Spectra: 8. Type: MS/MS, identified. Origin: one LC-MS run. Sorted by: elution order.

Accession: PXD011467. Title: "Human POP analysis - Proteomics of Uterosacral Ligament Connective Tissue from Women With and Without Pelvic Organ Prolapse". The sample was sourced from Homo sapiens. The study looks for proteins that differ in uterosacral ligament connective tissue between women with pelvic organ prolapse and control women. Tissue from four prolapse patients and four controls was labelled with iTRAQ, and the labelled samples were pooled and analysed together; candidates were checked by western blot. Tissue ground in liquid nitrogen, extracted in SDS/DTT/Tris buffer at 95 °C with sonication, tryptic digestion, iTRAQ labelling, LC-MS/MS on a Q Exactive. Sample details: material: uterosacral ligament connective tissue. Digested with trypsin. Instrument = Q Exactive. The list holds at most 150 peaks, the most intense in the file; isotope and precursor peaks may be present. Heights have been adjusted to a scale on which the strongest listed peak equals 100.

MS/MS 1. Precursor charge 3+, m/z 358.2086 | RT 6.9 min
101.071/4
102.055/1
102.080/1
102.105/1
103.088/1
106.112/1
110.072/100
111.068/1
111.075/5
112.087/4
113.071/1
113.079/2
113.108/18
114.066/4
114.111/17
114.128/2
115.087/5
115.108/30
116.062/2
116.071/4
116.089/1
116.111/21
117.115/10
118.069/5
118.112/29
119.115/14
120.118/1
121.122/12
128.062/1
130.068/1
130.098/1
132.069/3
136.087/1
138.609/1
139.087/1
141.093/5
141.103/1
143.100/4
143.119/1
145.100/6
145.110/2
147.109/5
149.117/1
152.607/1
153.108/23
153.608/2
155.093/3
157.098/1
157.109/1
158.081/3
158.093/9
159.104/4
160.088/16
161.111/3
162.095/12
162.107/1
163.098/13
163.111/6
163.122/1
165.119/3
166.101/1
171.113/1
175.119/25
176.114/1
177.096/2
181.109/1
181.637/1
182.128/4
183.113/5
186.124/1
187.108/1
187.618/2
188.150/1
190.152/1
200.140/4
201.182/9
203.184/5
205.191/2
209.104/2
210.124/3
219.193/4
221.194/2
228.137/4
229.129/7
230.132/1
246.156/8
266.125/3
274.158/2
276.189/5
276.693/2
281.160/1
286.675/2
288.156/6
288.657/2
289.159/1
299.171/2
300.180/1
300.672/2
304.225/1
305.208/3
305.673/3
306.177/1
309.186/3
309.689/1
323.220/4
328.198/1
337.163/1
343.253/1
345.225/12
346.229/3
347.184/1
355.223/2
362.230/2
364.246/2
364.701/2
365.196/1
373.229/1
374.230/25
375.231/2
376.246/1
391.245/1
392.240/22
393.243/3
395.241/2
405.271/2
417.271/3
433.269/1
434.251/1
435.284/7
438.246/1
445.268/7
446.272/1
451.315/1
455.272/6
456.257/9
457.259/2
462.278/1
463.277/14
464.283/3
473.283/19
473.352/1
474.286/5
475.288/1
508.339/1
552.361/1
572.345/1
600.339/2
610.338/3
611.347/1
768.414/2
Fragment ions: 175.119 = y1, 246.156 = y2, 345.225 = y3, 473.283 = y4, 610.338 = y5, 305.673 = y5^2+, 392.240 = b1, 463.277 = b2, 600.339 = b3, 300.672 = b3^2+, 364.701 = b4^2+, 157.109 = y1-H2O, 158.093 = y1-NH3, 229.129 = y2-NH3, 328.198 = y3-NH3, 455.272 = y4-H2O, 456.257 = y4-NH3, 445.268 = b2-H2O, 364.246 = a1, 435.284 = a2, 572.345 = a3, 143.119 = int VA-CO, 171.113 = int VA, 181.109 = int AH-CO, 209.104 = int AH, 266.125 = int HQ, 299.171 = int QVA, 337.163 = int AHQ, 101.071 = Q immonium, 110.072 = H immonium, 112.087 = R-NH3 immonium, 113.108 = reporter, 114.111 = reporter, 115.108 = reporter, 116.111 = reporter, 117.115 = reporter, 118.112 = reporter, 119.115 = reporter, 120.118 = reporter, 121.122 = reporter, 111.075 = H immonium isotope, 230.132 = y2-NH3 isotope, 306.177 = y5^2+ isotope, 346.229 = y3 isotope, 393.243 = b1 isotope, 446.272 = b2-H2O isotope, 457.259 = y4-NH3 isotope, 464.283 = b2 isotope, 474.286 = y4 isotope, 475.288 = y4 2nd isotope
Match: [iTRAQ8plex]-SAHQVAR, 0.99
Modifications: an iTRAQ 8-plex tag on the N-terminus

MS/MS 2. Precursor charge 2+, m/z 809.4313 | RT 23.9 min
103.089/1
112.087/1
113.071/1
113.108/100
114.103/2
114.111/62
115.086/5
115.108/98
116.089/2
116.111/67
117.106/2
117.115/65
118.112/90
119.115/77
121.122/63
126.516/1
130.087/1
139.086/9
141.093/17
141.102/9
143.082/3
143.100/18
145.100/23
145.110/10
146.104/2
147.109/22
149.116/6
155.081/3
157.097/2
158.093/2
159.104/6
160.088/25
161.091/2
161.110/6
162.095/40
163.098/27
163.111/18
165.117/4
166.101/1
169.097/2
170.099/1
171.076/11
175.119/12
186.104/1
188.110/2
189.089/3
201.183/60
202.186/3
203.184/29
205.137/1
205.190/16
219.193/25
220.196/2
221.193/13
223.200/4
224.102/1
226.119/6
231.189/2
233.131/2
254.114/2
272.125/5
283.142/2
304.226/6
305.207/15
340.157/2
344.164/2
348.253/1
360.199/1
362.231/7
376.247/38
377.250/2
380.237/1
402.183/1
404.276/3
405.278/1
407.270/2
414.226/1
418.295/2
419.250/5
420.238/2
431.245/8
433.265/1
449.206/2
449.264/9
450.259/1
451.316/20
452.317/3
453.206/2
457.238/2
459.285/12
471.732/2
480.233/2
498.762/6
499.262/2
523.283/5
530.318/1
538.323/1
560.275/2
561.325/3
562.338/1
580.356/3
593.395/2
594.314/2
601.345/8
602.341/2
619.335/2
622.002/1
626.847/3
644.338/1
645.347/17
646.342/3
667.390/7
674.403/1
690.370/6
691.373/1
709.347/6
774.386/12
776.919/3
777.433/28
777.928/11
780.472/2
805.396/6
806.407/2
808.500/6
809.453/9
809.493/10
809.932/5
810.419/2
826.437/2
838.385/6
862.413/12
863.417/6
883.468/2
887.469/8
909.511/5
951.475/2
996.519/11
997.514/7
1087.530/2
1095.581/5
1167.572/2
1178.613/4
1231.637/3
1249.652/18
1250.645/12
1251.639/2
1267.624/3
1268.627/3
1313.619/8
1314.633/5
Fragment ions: 451.316 = y1, 580.356 = y2, 667.390 = y3, 780.472 = y4, 909.511 = y5, 1095.581 = y7, 376.247 = b1, 523.283 = b2, 594.314 = b3, 709.347 = b4, 838.385 = b5, 951.475 = b6, 562.338 = y2-H2O, 1178.613 = y8-CH4SO, 459.285 = b2-CH4SO, 530.318 = b3-CH4SO, 645.347 = b4-CH4SO, 774.386 = b5-CH4SO, 887.469 = b6-CH4SO, 348.253 = a1, 777.433 = precursor-CH4SO^2+, 113.108 = reporter, 114.103 = reporter, 114.111 = reporter, 115.108 = reporter, 116.111 = reporter, 117.106 = reporter, 117.115 = reporter, 118.112 = reporter, 119.115 = reporter, 121.122 = reporter, 377.250 = b1 isotope, 452.317 = y1 isotope, 777.928 = precursor-CH4SO^2+ isotope
Match: [iTRAQ8plex]-AM[Oxidation]ADELSEK[iTRAQ8plex], 0.90
Modifications: an iTRAQ 8-plex tag on the N-terminus, oxidation on M2 and an iTRAQ 8-plex tag on K9

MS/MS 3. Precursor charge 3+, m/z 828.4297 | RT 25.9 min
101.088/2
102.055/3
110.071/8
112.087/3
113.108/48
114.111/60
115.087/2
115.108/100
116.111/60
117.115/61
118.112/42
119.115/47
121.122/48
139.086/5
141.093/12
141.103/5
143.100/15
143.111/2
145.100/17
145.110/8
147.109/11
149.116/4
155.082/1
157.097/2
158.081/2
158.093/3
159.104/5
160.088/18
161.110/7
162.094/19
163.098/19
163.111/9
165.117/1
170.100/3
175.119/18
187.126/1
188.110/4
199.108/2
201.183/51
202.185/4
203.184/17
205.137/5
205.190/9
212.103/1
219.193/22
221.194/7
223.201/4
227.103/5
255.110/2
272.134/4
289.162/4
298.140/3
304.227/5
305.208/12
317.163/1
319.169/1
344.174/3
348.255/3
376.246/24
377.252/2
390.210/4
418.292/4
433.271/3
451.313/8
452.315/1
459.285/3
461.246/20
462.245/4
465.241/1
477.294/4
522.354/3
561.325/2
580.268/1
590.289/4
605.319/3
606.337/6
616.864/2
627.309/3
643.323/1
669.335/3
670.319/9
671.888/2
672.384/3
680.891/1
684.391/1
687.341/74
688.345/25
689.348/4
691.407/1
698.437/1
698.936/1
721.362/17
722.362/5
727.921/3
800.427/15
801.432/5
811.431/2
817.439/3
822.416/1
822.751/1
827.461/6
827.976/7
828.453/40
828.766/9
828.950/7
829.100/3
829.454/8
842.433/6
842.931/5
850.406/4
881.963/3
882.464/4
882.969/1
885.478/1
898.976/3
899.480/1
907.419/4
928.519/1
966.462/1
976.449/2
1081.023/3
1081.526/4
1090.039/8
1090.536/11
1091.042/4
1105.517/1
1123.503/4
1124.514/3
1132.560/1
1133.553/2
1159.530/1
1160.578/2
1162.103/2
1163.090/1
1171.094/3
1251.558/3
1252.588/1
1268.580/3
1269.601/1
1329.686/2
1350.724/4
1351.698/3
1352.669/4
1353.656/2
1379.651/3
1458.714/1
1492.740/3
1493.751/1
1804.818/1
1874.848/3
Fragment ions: 175.119 = y1, 289.162 = y2, 390.210 = y3, 461.246 = y4, 590.289 = y5, 687.341 = y6, 344.174 = y6^2+, 800.427 = y7, 616.864 = y8^2+, 680.891 = y9^2+, 817.439 = y12^2+, 881.963 = y13^2+, 376.246 = b1, 477.294 = b2, 606.337 = b3, 721.362 = b4, 850.406 = b5, 907.419 = b6, 1123.503 = b8, 1251.558 = b9, 842.433 = b10^2+, 898.976 = b11^2+, 158.093 = y1-NH3, 272.134 = y2-NH3, 669.335 = y6-H2O, 670.319 = y6-NH3, 671.888 = y9-H2O^2+, 672.384 = y9-NH3^2+, 459.285 = b2-H2O, 976.449 = b7-H2O, 348.255 = a1, 822.416 = precursor-H2O^3+, 298.140 = int PEA, 102.055 = E immonium, 112.087 = R-NH3 immonium, 113.108 = reporter, 114.111 = reporter, 115.108 = reporter, 116.111 = reporter, 117.115 = reporter, 118.112 = reporter, 119.115 = reporter, 121.122 = reporter, 377.252 = b1 isotope, 688.345 = y6 isotope, 689.348 = y6 2nd isotope, 722.362 = b4 isotope, 801.432 = y7 isotope, 822.751 = precursor-H2O^3+ isotope, 842.931 = b10^2+ isotope, 882.464 = y13^2+ isotope, 882.969 = y13^2+ 2nd isotope, 899.480 = b11^2+ isotope, 1124.514 = b8 isotope
Match: [iTRAQ8plex]-ATEDEGSEQK[iTRAQ8plex]IPEATNR, 0.99
Modifications: an iTRAQ 8-plex tag on the N-terminus and an iTRAQ 8-plex tag on K10

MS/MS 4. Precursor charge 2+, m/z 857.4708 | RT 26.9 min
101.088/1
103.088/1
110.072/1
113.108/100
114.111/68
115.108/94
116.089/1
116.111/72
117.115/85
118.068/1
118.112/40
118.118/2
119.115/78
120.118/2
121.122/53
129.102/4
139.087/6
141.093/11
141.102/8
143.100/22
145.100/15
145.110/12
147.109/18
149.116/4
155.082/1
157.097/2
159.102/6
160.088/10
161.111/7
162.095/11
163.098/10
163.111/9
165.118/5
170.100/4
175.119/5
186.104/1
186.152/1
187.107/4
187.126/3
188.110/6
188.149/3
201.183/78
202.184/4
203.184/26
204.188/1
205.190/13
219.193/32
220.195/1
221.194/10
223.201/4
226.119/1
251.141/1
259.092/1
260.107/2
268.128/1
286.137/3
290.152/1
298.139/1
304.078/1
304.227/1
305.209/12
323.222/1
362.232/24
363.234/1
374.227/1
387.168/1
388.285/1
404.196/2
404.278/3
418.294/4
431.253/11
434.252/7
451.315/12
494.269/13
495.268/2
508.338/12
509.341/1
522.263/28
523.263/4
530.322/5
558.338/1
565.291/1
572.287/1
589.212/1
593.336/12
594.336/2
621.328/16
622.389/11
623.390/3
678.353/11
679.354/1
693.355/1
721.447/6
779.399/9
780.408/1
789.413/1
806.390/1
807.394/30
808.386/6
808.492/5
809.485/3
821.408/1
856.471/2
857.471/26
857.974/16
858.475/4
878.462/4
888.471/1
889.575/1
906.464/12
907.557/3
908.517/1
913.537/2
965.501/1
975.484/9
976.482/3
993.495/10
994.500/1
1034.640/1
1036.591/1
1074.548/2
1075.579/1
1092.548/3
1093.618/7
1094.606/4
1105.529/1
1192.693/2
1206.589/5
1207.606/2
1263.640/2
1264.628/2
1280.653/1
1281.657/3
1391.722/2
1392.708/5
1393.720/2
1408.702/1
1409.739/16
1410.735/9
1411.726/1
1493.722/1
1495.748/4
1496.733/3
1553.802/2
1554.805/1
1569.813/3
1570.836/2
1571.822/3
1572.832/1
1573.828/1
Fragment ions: 451.315 = y1, 508.338 = y2, 622.389 = y3, 721.447 = y4, 808.492 = y5, 907.557 = y6, 1036.591 = y7, 1093.618 = y8, 1192.693 = y9, 362.232 = b1, 522.263 = b2, 621.328 = b3, 678.353 = b4, 807.394 = b5, 906.464 = b6, 993.495 = b7, 1092.548 = b8, 1206.589 = b9, 1263.640 = b10, 888.471 = b6-H2O, 975.484 = b7-H2O, 1074.548 = b8-H2O, 494.269 = a2, 593.336 = a3, 779.399 = a5, 878.462 = a6, 965.501 = a7, 857.471 = precursor^2+, 268.128 = int VGE-H2O, 286.137 = int VGE, 305.209 = cleaved tag, 113.108 = reporter, 114.111 = reporter, 115.108 = reporter, 116.111 = reporter, 117.115 = reporter, 118.112 = reporter, 118.118 = reporter, 119.115 = reporter, 120.118 = reporter, 121.122 = reporter, 363.234 = b1 isotope, 495.268 = a2 isotope, 509.341 = y2 isotope, 523.263 = b2 isotope, 594.336 = a3 isotope, 623.390 = y3 isotope, 679.354 = b4 isotope, 780.408 = a5 isotope, 857.974 = precursor^2+ isotope, 858.475 = precursor^2+ 2nd isotope, 976.482 = b7-H2O isotope, 994.500 = b7 isotope
Match: [iTRAQ8plex]-GC[Carbamidomethyl]VGEVSVNGK[iTRAQ8plex], 0.99
Modifications: an iTRAQ 8-plex tag on the N-terminus, carbamidomethylation on C2 and an iTRAQ 8-plex tag on K11

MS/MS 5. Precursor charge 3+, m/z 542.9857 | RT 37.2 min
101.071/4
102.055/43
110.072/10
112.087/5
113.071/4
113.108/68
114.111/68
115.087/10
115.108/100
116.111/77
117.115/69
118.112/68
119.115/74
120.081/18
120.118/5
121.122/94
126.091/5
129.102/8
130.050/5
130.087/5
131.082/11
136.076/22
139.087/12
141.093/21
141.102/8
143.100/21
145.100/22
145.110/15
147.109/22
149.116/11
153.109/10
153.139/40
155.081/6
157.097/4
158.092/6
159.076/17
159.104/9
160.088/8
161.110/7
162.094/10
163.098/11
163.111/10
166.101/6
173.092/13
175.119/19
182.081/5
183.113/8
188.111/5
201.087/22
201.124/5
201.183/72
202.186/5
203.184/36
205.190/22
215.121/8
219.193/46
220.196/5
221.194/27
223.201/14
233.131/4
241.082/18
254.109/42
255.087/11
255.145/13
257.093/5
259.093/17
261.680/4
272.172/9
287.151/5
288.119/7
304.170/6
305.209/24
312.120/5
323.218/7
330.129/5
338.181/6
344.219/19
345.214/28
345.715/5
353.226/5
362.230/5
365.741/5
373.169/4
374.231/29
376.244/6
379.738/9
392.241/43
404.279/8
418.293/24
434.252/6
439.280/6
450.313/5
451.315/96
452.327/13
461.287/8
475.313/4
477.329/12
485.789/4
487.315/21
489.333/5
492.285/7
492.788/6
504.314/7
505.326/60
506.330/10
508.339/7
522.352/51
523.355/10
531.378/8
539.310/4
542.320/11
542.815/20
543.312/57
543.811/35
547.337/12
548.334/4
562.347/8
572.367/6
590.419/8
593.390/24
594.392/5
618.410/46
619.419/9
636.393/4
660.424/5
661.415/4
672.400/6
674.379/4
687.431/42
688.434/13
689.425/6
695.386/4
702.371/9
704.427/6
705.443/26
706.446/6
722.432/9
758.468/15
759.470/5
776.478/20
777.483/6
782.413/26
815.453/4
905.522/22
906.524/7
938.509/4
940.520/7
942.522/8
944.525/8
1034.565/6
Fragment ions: 451.315 = y1, 522.352 = y2, 261.680 = y2^2+, 593.390 = y3, 722.432 = y4, 392.241 = b1, 505.326 = b2, 618.410 = b3, 705.443 = b4, 776.478 = b5, 905.522 = b6, 1034.565 = b7, 704.427 = y4-H2O, 487.315 = b2-H2O, 687.431 = b4-H2O, 758.468 = b5-H2O, 477.329 = a2, 590.419 = a3, 288.119 = int SAE, 312.120 = int AEE-H2O, 330.129 = int AEE, 102.055 = E immonium, 305.209 = cleaved tag, 113.108 = reporter, 114.111 = reporter, 115.108 = reporter, 116.111 = reporter, 117.115 = reporter, 118.112 = reporter, 119.115 = reporter, 120.118 = reporter, 121.122 = reporter, 506.330 = b2 isotope, 523.355 = y2 isotope, 594.392 = y3 isotope, 688.434 = b4-H2O isotope, 706.446 = b4 isotope, 759.470 = b5-H2O isotope, 777.483 = b5 isotope, 906.524 = b6 isotope
Match: [iTRAQ8plex]-SLLSAEEAAK[iTRAQ8plex], 0.99
Modifications: an iTRAQ 8-plex tag on the N-terminus and an iTRAQ 8-plex tag on K10

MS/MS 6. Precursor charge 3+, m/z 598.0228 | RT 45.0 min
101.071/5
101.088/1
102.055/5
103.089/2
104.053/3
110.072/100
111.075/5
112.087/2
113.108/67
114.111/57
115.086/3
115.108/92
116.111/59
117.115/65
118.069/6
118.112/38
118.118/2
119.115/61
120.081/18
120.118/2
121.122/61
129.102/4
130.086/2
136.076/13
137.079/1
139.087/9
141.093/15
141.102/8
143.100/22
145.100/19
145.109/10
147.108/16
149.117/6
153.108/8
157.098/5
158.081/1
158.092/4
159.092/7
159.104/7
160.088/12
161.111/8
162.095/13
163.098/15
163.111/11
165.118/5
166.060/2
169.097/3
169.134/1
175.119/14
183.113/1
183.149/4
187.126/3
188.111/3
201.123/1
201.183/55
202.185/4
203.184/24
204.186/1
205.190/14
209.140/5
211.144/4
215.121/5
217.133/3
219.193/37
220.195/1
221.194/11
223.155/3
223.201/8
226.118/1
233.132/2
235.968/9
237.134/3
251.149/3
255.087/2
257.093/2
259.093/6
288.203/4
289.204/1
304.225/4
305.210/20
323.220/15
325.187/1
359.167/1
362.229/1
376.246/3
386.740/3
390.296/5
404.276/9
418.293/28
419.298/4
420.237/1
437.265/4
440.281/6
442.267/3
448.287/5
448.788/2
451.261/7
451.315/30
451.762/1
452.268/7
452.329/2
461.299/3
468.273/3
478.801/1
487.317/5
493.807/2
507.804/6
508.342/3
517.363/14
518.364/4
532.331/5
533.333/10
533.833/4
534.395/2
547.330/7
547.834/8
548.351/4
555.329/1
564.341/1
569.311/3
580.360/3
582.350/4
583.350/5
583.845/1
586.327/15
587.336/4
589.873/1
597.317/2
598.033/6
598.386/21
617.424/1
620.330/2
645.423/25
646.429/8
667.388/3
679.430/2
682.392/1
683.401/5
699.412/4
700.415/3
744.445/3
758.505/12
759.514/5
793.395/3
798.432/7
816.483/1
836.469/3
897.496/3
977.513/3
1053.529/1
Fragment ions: 451.315 = y1, 582.350 = y2, 683.401 = y3, 798.432 = y4, 897.496 = y5, 418.293 = b1, 517.363 = b2, 645.423 = b3, 758.505 = b4, 448.287 = b5^2+, 555.329 = b7^2+, 390.296 = a1, 617.424 = a3, 101.071 = Q immonium, 104.053 = M immonium, 110.072 = H immonium, 305.210 = cleaved tag, 113.108 = reporter, 114.111 = reporter, 115.108 = reporter, 116.111 = reporter, 117.115 = reporter, 118.112 = reporter, 118.118 = reporter, 119.115 = reporter, 120.118 = reporter, 121.122 = reporter, 111.075 = H immonium isotope, 419.298 = b1 isotope, 448.788 = b5^2+ isotope, 518.364 = b2 isotope, 646.429 = b3 isotope, 759.514 = b4 isotope
Match: [iTRAQ8plex]-LVQIHVDTMK[iTRAQ8plex], 0.99
Modifications: an iTRAQ 8-plex tag on the N-terminus and an iTRAQ 8-plex tag on K10

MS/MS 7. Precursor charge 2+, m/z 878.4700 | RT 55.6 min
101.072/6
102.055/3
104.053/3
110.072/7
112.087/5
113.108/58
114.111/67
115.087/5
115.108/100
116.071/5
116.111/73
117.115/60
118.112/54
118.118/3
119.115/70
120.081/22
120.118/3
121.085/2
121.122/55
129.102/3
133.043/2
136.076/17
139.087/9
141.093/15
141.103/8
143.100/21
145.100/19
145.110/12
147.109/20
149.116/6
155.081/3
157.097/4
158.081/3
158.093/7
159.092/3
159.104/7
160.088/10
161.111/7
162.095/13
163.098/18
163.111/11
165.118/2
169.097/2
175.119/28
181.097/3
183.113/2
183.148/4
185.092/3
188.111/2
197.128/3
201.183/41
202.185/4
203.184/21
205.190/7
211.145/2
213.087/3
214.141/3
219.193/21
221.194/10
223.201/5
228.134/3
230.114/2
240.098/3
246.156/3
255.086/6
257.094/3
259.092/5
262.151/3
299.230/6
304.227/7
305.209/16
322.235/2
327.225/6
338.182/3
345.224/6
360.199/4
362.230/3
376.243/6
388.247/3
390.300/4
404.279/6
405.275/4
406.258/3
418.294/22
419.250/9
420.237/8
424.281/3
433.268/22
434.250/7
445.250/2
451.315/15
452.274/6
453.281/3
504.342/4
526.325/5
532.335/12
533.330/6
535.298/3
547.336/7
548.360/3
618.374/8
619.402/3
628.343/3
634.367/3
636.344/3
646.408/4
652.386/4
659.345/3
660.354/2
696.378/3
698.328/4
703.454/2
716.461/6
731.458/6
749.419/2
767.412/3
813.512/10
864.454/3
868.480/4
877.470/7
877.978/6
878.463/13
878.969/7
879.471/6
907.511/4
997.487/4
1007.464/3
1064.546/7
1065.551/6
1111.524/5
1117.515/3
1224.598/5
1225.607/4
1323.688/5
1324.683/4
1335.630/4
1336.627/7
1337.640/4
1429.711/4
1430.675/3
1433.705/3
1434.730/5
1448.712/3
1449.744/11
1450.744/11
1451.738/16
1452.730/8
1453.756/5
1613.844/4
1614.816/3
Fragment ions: 175.119 = y1, 338.182 = y2, 698.328 = y5, 997.487 = y8, 1111.524 = y9, 1224.598 = y10, 1323.688 = y11, 433.268 = b1, 532.335 = b2, 158.093 = y1-NH3, 405.275 = a1, 504.342 = a2, 101.072 = Q immonium, 102.055 = E immonium, 112.087 = R-NH3 immonium, 133.043 = C(cam) immonium, 136.076 = Y immonium, 113.108 = reporter, 114.111 = reporter, 115.108 = reporter, 116.111 = reporter, 117.115 = reporter, 118.112 = reporter, 118.118 = reporter, 119.115 = reporter, 120.118 = reporter, 121.122 = reporter, 1225.607 = y10 isotope, 1324.683 = y11 isotope
Match: [iTRAQ8plex]-QVINGIESC[Carbamidomethyl]LYR, 0.99
Modifications: an iTRAQ 8-plex tag on the N-terminus and carbamidomethylation on C9

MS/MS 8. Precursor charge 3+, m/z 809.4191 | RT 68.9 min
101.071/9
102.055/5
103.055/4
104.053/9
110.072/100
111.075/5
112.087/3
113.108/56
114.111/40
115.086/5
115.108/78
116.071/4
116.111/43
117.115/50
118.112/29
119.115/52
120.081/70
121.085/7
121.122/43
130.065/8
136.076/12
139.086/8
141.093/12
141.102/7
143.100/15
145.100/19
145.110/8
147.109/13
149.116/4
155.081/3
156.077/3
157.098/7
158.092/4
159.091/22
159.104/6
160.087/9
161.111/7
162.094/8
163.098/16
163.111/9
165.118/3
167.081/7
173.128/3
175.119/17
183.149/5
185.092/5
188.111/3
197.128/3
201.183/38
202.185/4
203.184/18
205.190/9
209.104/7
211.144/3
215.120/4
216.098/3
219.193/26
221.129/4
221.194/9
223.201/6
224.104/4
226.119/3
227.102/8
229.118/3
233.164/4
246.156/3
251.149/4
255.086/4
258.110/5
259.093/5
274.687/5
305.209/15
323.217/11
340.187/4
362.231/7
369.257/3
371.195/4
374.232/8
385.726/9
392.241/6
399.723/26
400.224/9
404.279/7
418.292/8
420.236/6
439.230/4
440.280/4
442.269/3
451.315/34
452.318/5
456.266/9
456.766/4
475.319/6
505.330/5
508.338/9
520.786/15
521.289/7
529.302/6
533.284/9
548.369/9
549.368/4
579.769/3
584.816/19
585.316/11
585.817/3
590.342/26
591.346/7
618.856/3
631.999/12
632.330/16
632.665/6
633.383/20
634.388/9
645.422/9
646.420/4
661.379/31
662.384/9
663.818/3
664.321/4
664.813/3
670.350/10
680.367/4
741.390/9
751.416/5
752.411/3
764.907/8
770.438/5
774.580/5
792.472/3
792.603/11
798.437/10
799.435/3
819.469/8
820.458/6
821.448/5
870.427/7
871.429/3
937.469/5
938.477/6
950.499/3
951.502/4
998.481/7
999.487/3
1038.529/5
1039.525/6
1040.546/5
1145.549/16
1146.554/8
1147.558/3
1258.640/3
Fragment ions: 175.119 = y1, 246.156 = y2, 533.284 = y5, 670.350 = y6, 741.390 = y7, 371.195 = y7^2+, 870.427 = y8, 998.481 = y9, 1145.549 = y10, 1258.640 = y11, 362.231 = b1, 475.319 = b2, 590.342 = b3, 661.379 = b4, 798.437 = b5, 399.723 = b5^2+, 456.266 = b6^2+, 520.786 = b7^2+, 584.816 = b8^2+, 158.092 = y1-NH3, 938.477 = b14-H2O^2+, 633.383 = a4, 101.071 = Q immonium, 102.055 = E immonium, 104.053 = M immonium, 110.072 = H immonium, 112.087 = R-NH3 immonium, 113.108 = reporter, 114.111 = reporter, 115.108 = reporter, 116.111 = reporter, 117.115 = reporter, 118.112 = reporter, 119.115 = reporter, 121.122 = reporter, 111.075 = H immonium isotope, 400.224 = b5^2+ isotope, 456.766 = b6^2+ isotope, 521.289 = b7^2+ isotope, 585.316 = b8^2+ isotope, 585.817 = b8^2+ 2nd isotope, 591.346 = b3 isotope, 634.388 = a4 isotope, 662.384 = b4 isotope, 799.435 = b5 isotope, 871.429 = y8 isotope, 999.487 = y9 isotope, 1146.554 = y10 isotope, 1147.558 = y10 2nd isotope
Match: [iTRAQ8plex]-GLDAHLEQIFQEAHGMVAR, 0.99
Modifications: an iTRAQ 8-plex tag on the N-terminus